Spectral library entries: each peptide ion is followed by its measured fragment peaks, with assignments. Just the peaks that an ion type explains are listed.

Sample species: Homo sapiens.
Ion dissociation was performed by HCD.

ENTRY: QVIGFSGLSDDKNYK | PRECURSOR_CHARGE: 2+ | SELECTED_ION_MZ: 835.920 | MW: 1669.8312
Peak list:
120.082 / 45 F immonium
129.103 / 48 y1-18
136.077 / 13 Y immonium
147.114 / 19 y1
200.141 / 45 a2
210.127 / 11 b2-18
211.107 / 9 b2-17
228.136 / 74 b2
292.129 / 12 GFS internal
381.216 / 72 b4-17
520.259 / 12 y9(2+)
552.315 / 13 y4
637.311 / 17 y11(2+)
665.823 / 73 y12(2+)
722.360 / 85 y13(2+)
782.374 / 20 y6
826.910 / 20 prec-18(2+)
827.415 / 76 prec-17(2+)
869.406 / 61 y7
964.481 / 23 y8-18
1039.506 / 47 y9
1126.551 / 58 y10
1273.604 / 15 y11
1330.644 / 100 y12
1443.709 / 48 y13
Confidence: highly likely

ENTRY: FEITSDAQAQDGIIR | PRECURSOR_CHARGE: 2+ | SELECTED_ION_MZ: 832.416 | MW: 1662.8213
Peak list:
120.081 / 11 F immonium
175.119 / 19 y1
215.139 / 9 IT internal
249.122 / 20 a2
277.118 / 100 b2
288.203 / 20 y2
390.202 / 32 b3
401.283 / 2 y3
417.197 / 5 ITSD internal
458.308 / 21 y4
463.253 / 2 a4
473.238 / 8 b4-18
491.249 / 22 b4
560.272 / 6 b5-18
573.335 / 23 y5
578.280 / 7 b5
587.295 / 3 y11(2+)
587.800 / 3 y11(2+) iso1
629.309 / 2 y12-17(2+)
637.818 / 13 y12(2+)
675.295 / 6 b6-18
685.350 / 6 y13-18(2+)
693.308 / 9 b6
694.362 / 48 y13(2+)
701.392 / 32 y6
746.330 / 7 b7-18
764.345 / 13 b7
772.431 / 59 y7
823.412 / 21 prec-18(2+)
823.904 / 21 prec-17(2+)
883.462 / 6 y8-17
892.400 / 15 b8
900.489 / 47 y8
945.428 / 2 b9-18
963.436 / 11 b9
971.524 / 40 y9
1069.516 / 2 y10-17
1086.550 / 44 y10
1091.506 / 5 b10
1173.582 / 61 y11
1206.530 / 3 b11
1274.629 / 77 y12
1376.630 / 7 b13
1387.719 / 19 y13
Confidence: almost certain

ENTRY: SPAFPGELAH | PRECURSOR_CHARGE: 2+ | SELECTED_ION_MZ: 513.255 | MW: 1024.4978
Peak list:
110.071 / 6 H immonium
120.081 / 6 F immonium
141.102 / 5 PA-28 internal
155.081 / 3 PG internal
156.076 / 27 y1
157.097 / 21 a2
169.097 / 12 PA internal
185.091 / 34 b2
209.102 / 2 y2-18
227.113 / 16 y2
238.118 / 14 b3-18
256.128 / 72 b3
284.123 / 14 PGE internal
300.154 / 2 GEL internal
312.160 / 13 y6(2+)
316.164 / 7 PAF internal
340.196 / 6 y3
375.201 / 26 a4
385.184 / 4 b4-18
385.694 / 4 y7(2+)
397.207 / 12 PGEL internal
403.196 / 14 b4
468.244 / 24 PGELA internal
469.739 / 7 y9(2+)
526.261 / 11 y5
605.300 / 7 y6-18
623.312 / 100 y6
752.372 / 2 y7-18
770.379 / 20 y7
841.417 / 16 y8
Confidence: almost certain

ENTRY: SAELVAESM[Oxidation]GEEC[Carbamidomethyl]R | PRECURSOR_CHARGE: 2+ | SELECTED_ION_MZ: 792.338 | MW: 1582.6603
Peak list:
131.082 / 20 a2
159.077 / 40 b2
175.119 / 16 y1
185.165 / 6 LV-28 internal
201.087 / 9 AE internal
213.160 / 4 LV internal
215.140 / 8 EL-28 internal
243.135 / 14 EL internal
260.125 / 4 a3
270.110 / 6 b3-18
288.120 / 100 b3
314.172 / 6 AEL internal
318.123 / 4 y2-17
335.150 / 13 y2
373.209 / 12 a4
383.193 / 10 b4-18
387.188 / 6 VAES internal
401.204 / 42 b4
464.194 / 9 y3
472.277 / 5 a5
482.262 / 5 b5-18
500.272 / 7 b5
571.310 / 3 b6
593.235 / 4 y4
650.258 / 18 y5
733.295 / 7 y6-64
797.293 / 8 y6
820.327 / 33 y7-64
884.325 / 23 y7
949.370 / 28 y8-64
1013.367 / 19 y8
1020.407 / 94 y9-64
1066.402 / 5 y9-18
1084.405 / 47 y9
1119.477 / 35 y10-64
1183.474 / 18 y10
1232.560 / 6 y11-64
1296.560 / 6 y11
Confidence: almost certain